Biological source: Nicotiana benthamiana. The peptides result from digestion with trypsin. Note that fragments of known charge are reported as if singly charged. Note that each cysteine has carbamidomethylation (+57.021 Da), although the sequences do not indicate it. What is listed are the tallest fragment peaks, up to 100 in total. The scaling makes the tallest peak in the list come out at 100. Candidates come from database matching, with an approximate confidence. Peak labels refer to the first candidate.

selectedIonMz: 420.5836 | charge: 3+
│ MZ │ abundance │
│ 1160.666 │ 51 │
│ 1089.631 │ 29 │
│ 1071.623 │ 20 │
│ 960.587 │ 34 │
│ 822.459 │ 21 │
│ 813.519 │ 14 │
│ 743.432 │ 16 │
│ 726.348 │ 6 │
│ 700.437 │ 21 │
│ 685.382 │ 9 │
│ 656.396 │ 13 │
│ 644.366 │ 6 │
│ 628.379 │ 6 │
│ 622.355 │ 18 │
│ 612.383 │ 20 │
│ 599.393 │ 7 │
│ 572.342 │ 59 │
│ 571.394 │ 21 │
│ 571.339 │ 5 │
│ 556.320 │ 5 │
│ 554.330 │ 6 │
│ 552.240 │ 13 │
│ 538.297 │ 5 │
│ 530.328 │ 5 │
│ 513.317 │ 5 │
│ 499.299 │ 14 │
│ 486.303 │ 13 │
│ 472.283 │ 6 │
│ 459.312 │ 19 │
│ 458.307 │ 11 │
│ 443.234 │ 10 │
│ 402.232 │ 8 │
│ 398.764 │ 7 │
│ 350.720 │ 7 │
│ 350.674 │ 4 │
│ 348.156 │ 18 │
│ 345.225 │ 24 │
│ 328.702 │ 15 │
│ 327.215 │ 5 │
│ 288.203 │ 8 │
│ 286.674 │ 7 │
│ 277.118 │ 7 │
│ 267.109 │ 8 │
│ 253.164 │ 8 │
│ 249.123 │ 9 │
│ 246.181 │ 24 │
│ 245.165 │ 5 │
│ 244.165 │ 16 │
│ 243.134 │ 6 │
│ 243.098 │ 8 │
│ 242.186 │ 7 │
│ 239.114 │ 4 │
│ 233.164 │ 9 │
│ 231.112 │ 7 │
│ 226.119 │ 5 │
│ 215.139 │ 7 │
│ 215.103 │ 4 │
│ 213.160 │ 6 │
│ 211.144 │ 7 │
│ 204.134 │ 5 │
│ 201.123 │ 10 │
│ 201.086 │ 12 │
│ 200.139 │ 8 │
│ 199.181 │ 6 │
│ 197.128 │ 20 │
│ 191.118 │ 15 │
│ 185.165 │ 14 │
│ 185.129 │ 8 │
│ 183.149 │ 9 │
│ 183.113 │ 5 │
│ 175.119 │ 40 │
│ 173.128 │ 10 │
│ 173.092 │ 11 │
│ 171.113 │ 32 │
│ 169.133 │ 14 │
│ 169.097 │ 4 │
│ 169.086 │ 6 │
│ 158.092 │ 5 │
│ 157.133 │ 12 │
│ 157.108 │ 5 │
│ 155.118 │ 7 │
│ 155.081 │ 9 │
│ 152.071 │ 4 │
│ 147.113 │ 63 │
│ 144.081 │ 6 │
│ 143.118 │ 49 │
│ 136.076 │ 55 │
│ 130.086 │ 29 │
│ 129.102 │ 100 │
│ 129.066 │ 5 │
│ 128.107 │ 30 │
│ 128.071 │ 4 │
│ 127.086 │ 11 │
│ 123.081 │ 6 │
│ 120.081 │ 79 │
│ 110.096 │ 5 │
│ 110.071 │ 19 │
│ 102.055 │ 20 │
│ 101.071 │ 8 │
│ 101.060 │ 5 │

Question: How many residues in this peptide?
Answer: Length: 12 residues.

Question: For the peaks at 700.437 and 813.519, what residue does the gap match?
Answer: The difference is 113.082, which corresponds to leucine or isoleucine (L/I), residue mass 113.084.

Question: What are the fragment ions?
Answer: 102.055 [imm(E)] | 120.081 [imm(F)] | 129.102 [y1-H2O] | 130.086 [y1-NH3] | 143.118 [a2] | 147.113 [y1] | 171.113 [b2] | 201.123 [y4-NH3(2+)] | 226.119 [int PGA] | 246.181 [y2] | 286.674 [y6(2+)] | 348.156 [int AEF] | 350.720 [y7(2+)] | 472.283 [y9-NH3(2+)] | 486.303 [int FLKP] | 554.330 [y6-H2O] | 572.342 [y6] | 700.437 [y7] | 813.519 [y8] | 960.587 [y9] | 1071.623 [y10-H2O] | 1089.631 [y10] | 1160.666 [y11]

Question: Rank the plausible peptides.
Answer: VAEFLKPGATVK
Confidence: 0.99

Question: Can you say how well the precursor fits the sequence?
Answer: The m/z should be 420.5835 in theory, so the error is +0.4 ppm.